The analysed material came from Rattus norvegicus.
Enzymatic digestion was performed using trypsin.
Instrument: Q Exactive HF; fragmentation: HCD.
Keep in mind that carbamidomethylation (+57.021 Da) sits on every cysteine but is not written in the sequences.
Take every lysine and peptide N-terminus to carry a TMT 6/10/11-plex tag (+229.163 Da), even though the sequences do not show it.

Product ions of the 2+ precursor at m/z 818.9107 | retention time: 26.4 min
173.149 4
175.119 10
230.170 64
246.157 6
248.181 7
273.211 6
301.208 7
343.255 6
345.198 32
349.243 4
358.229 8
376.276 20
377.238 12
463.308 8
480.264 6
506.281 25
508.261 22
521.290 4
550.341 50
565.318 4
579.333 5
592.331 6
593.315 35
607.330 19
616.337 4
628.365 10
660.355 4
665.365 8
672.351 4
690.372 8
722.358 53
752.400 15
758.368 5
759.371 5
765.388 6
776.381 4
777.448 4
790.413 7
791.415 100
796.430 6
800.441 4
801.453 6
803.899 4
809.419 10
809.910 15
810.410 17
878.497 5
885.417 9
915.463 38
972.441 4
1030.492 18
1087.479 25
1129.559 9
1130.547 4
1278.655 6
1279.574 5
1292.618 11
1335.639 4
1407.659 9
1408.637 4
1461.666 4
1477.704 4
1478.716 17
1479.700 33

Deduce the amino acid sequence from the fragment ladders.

The precursor has m/z 818.9107 and charge 2+, which gives a neutral mass of 1635.807 Da.

The y series is read from the C-terminus and starts from water plus a proton (19.018):
y1 376.276: +357.258 = K(+229.16)
y2 463.308: +87.032 = S
y3 550.341: +87.033 = S
y4 665.365: +115.024 = D
y5 752.400: +87.035 = S
y6 915.463: +163.063 = Y
y7 1030.492: +115.029 = D
y8 1129.559: +99.067 = V
y9 1292.618: +163.059 = Y
From: last y ion; to: whole peptide (MH+); difference: 344.20 = D with the terminal +229.16

b series | from N-terminus | start H+ (1.007):
b1 345.198: +344.191 = D with the terminal +229.16
b2 508.261: +163.063 = Y
b3 607.330: +99.069 = V
b4 722.358: +115.028 = D
b5 885.417: +163.059 = Y
b7 1087.479: +202.062 = perhaps A + M, or D + S (order unknown)
The gap from the last b ion to the whole peptide (MH+, less water) is 531.32, which corresponds to an unassigned stretch

Result: DYVDYSDSSK, 1635.803 Da (calculated).

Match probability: 0.99
Peak annotations: 376.276 y1, 463.308 y2, 550.341 y3, 665.365 y4, 752.400 y5, 915.463 y6, 1030.492 y7, 1129.559 y8, 1292.618 y9, 345.198 b1, 508.261 b2, 607.330 b3, 722.358 b4, 885.417 b5, 1087.479 b7, 480.264 a2, 579.333 a3, 809.910 prec-H2O²⁺, 230.170 whole tag, 810.410 prec-H2O²⁺ isotope